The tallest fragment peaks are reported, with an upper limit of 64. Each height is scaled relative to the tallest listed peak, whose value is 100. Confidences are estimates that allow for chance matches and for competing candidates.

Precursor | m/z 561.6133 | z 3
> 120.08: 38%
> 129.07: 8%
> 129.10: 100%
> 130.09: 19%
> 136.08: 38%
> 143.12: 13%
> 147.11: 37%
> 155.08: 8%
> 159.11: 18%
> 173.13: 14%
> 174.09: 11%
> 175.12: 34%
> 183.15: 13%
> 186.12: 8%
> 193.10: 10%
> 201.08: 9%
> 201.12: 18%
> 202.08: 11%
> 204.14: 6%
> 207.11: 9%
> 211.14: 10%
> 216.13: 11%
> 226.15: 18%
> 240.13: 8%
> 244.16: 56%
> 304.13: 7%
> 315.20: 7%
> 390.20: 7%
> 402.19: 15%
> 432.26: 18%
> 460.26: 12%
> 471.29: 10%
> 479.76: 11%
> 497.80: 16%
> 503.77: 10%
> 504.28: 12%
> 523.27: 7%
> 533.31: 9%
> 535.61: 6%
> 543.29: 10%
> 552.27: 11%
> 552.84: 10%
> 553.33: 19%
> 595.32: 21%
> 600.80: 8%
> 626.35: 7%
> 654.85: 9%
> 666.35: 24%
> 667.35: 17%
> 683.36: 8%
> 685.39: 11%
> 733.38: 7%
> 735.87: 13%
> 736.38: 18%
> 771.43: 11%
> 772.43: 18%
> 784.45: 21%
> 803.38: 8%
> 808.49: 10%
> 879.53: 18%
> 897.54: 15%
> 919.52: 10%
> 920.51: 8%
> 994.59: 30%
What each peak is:
y1 175.12
y4 432.26
y5 595.32
y6 666.35
y12(2+) 667.35
y13(2+) 735.87
y14(3+) 523.27
b7 803.38
b7(2+) 402.19
imm(Y) 136.08
y13(2+) 13C 736.38
Potential peptides:
- DPHRPAEDVAYSVAR (0.99)
Modifications: none | Calculated mass: 1681.8172 Da | Error: +0.5 ppm | Explained intensity: 21% | Bond coverage: 8 of 14 | Order taken from the database: R4-E7, D8-V9, S12-A14
Probable co-eluting peptide: KPLVEAVAAPK (2+, m/z 561.85): y1 147.11, b2 226.15, y2 244.16, y3 315.20, y7 685.39, y8 784.45, b8 808.49, b9 879.53, y9 897.54, y10 994.59

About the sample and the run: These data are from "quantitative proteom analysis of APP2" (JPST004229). Material from Arabidopsis thaliana was analysed. The protease here was trypsin. Note that the data were acquired on Orbitrap Exploris 480 with HCD fragmentation.